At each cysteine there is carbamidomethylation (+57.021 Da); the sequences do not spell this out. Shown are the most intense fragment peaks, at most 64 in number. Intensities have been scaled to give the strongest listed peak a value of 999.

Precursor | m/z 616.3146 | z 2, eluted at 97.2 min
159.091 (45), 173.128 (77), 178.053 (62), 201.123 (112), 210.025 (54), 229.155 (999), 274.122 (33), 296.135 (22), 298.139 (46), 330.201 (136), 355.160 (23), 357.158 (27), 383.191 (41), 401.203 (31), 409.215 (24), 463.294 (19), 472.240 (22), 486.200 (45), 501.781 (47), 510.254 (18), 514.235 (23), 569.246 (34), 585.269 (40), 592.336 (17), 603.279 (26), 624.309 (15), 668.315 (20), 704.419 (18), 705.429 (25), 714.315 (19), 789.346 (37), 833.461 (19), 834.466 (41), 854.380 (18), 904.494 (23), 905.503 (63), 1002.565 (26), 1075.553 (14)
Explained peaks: 229.155 (y2 +PL), 330.201 (y3 +T), 274.122 (b3 +MAA), 603.279 (b6 +TEV), 789.346 (b8 +EG), 357.158 (b4-H2O), 486.200 (b5-H2O), 585.269 (b6-H2O), 714.315 (b7-H2O), 401.203 (internal-ATEV)
First choice: MAATEVEGITPL 0.90
Molecular formula: C53H90N12O19S | Theoretical neutral mass: 1230.6166 Da | Backbone bonds with an ion: 5 of 11 | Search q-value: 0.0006 | From protein: C3/C5 convertase (LOC106563698, A0A1S3L2E5) | Order taken from the database: M1-A3, T4-V6, E7-G8, P11-L12

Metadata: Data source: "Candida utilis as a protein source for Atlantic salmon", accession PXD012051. Sample organism: Salmo salar. Sample details: material: blood plasma. Digestion was done with trypsin. Acquired on Q Exactive.